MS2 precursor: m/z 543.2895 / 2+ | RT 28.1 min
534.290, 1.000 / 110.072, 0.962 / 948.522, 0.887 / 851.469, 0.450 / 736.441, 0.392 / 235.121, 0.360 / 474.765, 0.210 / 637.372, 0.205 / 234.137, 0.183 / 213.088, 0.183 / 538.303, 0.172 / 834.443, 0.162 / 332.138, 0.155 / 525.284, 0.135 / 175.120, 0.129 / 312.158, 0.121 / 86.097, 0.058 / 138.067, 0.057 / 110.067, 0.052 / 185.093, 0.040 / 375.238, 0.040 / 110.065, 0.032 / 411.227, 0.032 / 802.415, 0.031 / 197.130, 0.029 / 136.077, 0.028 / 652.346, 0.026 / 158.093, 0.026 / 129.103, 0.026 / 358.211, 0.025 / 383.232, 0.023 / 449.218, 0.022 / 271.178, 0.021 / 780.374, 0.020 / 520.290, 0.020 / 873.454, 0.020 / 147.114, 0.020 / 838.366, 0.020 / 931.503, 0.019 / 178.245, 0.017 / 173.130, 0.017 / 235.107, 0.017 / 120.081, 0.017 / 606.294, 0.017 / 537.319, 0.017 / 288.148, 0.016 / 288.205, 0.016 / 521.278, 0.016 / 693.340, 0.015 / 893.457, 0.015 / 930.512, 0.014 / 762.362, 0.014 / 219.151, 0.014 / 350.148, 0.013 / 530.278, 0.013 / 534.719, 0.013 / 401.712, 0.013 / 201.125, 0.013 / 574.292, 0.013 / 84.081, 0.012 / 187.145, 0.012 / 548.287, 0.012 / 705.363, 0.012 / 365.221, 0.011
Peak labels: 534.290 -> precursor-H2O 2+ | 110.072 -> imm. H | 948.522 -> y8 | 851.469 -> y7 | 736.441 -> y6 | 235.121 -> b2 | 474.765 -> y8 2+ | 637.372 -> y5 | 213.088 -> int. PD | 538.303 -> y4 | 834.443 -> y7-NH3 | 332.138 -> b3-H2O | 175.120 -> y1 | 312.158 -> int. PDV | 86.097 -> imm. L/I | 185.093 -> int. PD-CO | 375.238 -> y3 | 411.227 -> int. PDVV | 136.077 -> imm. Y | 158.093 -> y1-NH3 | 358.211 -> y3-NH3 | 449.218 -> b4 | 271.178 -> y2-NH3 | 780.374 -> b7-H2O | 520.290 -> y4-H2O | 931.503 -> y8-NH3 | 173.130 -> int. SL-CO | 288.205 -> y2 | 521.278 -> y4-NH3 | 693.340 -> b6-H2O | 893.457 -> b8-H2O | 930.512 -> y8-H2O | 350.148 -> b3 | 530.278 -> b5-H2O | 201.125 -> int. SL | 574.292 -> int. PDVVY | 548.287 -> b5
Leading candidate: HPDVVYSLR
P(correct): 99%
Modified residues: none | Elemental formula: C49H76N14O14 | Calculated mass: 1084.5665 Da | Precursor error: -1.9 ppm | Backbone bonds with an ion: 8 of 8 | Observed mass: 1084.564 Da | Order not shown by the fragments: none

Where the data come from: The sample under study is from Prevotella intermedia ATCC 25611 = DSM 20706. The sample: strain: ATCC 25611. Digestion was done with trypsin. Instrument | Orbitrap Fusion Lumos.